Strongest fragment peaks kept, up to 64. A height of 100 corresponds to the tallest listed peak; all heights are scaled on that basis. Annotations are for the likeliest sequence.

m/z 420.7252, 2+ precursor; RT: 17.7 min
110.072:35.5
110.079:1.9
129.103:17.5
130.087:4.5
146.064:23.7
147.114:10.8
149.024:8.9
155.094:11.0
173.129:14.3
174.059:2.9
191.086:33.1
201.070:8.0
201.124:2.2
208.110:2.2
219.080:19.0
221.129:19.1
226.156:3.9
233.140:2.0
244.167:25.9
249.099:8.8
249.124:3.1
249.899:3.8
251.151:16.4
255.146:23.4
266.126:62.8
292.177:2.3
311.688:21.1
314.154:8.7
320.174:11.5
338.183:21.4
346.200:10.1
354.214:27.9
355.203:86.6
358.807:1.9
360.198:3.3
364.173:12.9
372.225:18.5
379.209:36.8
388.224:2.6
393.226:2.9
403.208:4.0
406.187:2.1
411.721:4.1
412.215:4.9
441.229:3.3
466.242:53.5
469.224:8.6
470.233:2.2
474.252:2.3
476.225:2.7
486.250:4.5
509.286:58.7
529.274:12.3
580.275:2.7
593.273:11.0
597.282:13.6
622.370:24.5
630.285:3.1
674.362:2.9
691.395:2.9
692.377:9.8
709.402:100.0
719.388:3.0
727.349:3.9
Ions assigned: 147.114 = y1, 244.167 = y2, 372.225 = y3, 509.286 = y4, 255.146 = y4++, 622.370 = y5, 311.688 = y5++, 709.402 = y6, 355.203 = y6++, 219.080 = b2, 469.224 = b4, 597.282 = b5, 129.103 = y1-H2O, 130.087 = y1-NH3, 226.156 = y2-H2O, 354.214 = y3-H2O, 691.395 = y6-H2O, 692.377 = y6-NH3, 346.200 = y6-H2O++, 201.070 = b2-H2O, 314.154 = b3-H2O, 191.086 = a2, 441.229 = a4, 411.721 = precursor-H2O++, 412.215 = precursor-NH3++, 173.129 = internal-SL-CO, 201.124 = internal-SL, 251.151 = internal-LH, 266.126 = internal-HQ, 320.174 = internal-SLH-H2O, 338.183 = internal-SLH, 379.209 = internal-LHQ, 466.242 = internal-SLHQ, 110.072 = imm. H
First choice: MSLHQPK
Probability correct: 0.99
Elemental formula: C36H61N11O10S
Explained intensity: 83%
Bonds covered: 6 of 6
Protein: Uncharacterized protein C1orf105 (C1orf105, O95561)

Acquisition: Species of origin: Homo sapiens. Enzyme used for proteolysis: trypsin. Fragmentation mode: HCD.